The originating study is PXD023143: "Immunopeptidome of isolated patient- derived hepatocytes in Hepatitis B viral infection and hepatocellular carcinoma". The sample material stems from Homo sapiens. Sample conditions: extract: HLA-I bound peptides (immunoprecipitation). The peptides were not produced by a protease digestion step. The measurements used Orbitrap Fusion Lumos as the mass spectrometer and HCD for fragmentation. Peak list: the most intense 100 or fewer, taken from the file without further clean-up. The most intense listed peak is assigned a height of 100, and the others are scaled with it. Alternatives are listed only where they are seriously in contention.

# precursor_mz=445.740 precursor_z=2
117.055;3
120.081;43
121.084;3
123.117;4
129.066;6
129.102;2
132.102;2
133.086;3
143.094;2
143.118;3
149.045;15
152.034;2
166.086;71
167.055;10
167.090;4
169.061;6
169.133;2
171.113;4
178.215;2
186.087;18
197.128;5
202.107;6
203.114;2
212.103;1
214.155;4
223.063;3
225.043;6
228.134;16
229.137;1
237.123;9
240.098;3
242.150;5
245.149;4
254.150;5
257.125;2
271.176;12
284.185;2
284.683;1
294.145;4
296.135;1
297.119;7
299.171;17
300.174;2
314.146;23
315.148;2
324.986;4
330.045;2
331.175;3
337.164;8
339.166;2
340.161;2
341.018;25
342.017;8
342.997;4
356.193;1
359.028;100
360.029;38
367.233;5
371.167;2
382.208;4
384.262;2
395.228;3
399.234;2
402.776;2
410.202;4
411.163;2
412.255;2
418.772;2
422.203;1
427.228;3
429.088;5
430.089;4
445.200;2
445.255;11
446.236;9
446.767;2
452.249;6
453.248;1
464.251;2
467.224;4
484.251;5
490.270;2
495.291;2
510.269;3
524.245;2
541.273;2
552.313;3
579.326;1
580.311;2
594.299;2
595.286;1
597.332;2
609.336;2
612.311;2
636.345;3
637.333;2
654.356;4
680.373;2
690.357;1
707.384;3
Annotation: 166.086 -> y1 +F; 237.123 -> y2 +A; 294.145 -> y3 +G; 464.251 -> y5 +GL; 186.087 -> b2 +GQ; 314.146 -> b3 +Q; 427.228 -> b4 +I; 484.251 -> b5 +G; 597.332 -> b6 +L; 654.356 -> b7 +G; 169.061 -> b2-17; 296.135 -> b3-18; 297.119 -> b3-17; 410.202 -> b4-17; 467.224 -> b5-17; 579.326 -> b6-18; 580.311 -> b6-17; 636.345 -> b7-18; 637.333 -> b7-17; 707.384 -> b8-18; 399.234 -> a4; 228.134 -> internal GLG; 242.150 -> internal LGA; 299.171 -> internal QIG; 412.255 -> internal QIGL; 120.081 -> imm. F; 121.084 -> imm. F+i; 167.090 -> y1+i; 229.137 -> internal GLG+i; 300.174 -> internal QIG+i; 315.148 -> b3+i
Plausible peptides:
1) GQQIGLGAF, 85%
2) another sequence or form, 15%
Modified residues: none; Calculated mass: 889.4658 Da; Intensity explained: 40%; Backbone bonds with an ion: 7 of 8; Observed mass: 889.465 Da